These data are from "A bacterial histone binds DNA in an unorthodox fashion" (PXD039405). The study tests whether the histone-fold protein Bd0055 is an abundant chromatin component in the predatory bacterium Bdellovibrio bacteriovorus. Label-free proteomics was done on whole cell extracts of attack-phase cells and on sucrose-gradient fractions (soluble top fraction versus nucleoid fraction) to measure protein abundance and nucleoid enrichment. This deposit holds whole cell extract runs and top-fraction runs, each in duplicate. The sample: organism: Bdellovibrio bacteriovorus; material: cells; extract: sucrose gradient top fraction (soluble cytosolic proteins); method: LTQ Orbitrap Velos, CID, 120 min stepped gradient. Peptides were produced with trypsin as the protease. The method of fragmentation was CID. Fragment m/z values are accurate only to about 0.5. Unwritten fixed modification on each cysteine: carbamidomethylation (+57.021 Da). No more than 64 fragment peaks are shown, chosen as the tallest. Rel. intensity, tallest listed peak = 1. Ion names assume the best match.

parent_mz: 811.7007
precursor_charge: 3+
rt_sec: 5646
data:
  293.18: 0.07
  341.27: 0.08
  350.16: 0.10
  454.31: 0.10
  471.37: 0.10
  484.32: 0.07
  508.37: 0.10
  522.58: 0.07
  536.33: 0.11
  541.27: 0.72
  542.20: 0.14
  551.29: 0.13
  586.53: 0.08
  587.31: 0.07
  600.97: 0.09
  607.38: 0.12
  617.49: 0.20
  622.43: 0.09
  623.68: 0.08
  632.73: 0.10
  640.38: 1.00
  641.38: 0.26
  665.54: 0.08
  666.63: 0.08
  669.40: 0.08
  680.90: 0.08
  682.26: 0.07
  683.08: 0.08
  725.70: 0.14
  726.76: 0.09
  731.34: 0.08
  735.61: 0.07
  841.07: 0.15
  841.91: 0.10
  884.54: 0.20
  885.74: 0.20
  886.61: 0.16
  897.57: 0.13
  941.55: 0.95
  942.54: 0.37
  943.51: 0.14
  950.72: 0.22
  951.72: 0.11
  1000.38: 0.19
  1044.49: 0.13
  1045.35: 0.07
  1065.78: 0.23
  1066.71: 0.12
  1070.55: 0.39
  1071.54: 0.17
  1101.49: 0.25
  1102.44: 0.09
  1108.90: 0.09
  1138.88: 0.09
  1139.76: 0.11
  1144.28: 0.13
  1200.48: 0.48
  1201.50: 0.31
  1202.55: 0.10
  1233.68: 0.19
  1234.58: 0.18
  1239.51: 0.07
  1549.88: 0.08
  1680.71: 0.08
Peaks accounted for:
484.32  y4
541.27  y5
640.38  y6
884.54  y8
941.55  y9
471.37  y9^2
1070.55  y10
1233.68  y11
617.49  y11^2
731.34  y13^2
950.72  y17^2
1000.38  y18^2
1065.78  y19^2
1138.88  y20^2
1101.49  b10
551.29  b10^2
1200.48  b11
600.97  b11^2
682.26  b12^2
1680.71  b15
841.07  b15^2
897.57  b16^2
1108.90  b20^2
1144.28  b21^2
622.43  y6-H2O
542.20  y5+i
641.38  y6+i
942.54  y9+i
1071.54  y10+i
1102.44  b10+i
1201.50  b11+i
1234.58  y11+i
Assignment: GVM[+15.9949]MVEHGDEVYEGMIVGEHAK
Posterior probability: 80%
Competing matches: GVMM[+15.9949]VEHGDEVYEGMIVGEHAK, 20%
Same sequence; the site is what is uncertain.
Taxon: Bdellovibrio bacteriovorus | Neutral mass: 2432.080 Da